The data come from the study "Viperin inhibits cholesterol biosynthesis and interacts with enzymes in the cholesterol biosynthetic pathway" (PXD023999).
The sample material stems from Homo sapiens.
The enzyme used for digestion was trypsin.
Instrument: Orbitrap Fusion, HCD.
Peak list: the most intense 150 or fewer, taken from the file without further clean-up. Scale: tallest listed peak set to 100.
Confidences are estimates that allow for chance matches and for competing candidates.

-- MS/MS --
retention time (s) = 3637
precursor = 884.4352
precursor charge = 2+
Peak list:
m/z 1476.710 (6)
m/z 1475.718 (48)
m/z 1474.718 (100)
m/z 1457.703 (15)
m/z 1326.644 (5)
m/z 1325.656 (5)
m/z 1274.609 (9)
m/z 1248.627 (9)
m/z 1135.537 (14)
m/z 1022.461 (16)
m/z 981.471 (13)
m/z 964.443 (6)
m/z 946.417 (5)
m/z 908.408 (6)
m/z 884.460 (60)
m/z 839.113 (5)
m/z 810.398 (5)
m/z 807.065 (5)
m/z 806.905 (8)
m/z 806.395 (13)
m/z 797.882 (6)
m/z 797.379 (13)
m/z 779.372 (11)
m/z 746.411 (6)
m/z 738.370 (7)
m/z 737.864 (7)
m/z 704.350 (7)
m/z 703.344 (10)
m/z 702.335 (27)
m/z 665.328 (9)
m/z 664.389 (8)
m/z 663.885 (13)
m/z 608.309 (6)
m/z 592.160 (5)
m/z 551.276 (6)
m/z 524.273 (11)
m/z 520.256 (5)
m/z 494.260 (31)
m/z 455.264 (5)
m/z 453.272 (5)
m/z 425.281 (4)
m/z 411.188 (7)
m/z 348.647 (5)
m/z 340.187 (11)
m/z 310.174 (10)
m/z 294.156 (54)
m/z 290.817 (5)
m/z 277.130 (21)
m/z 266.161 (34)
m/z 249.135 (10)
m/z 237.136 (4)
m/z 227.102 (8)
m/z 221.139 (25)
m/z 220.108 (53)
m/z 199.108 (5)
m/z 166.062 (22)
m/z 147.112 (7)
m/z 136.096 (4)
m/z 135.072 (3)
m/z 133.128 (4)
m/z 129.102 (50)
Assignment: [+57.0215]-VHPEIINENGNPSYK
Assignment confidence: moderate, 80%
Lower-ranked matches: something else - very weak, 20%
Neutral mass: 1766.856 Da
What each peak is: 129.102 = a1, 147.112 = y1, 199.108 = int. PE-CO, 227.102 = int. PE, 266.161 = a2, 294.156 = b2, 310.174 = y2, 340.187 = int. PEI, 453.272 = int. PEII, 494.260 = y4, 520.256 = b4, 608.309 = y5, 665.328 = y6, 737.864 = y13^2, 738.370 = y13^2 isotope, 746.411 = b6, 779.372 = y7, 797.379 = y14-H2O^2, 797.882 = y14-H2O^2 isotope, 806.395 = y14^2, 908.408 = y8, 1022.461 = y9, 1135.537 = y10, 1248.627 = y11, 1274.609 = b11, 1457.703 = y13-NH3, 1474.718 = y13, 1475.718 = y13 isotope, 1476.710 = y13 2nd isotope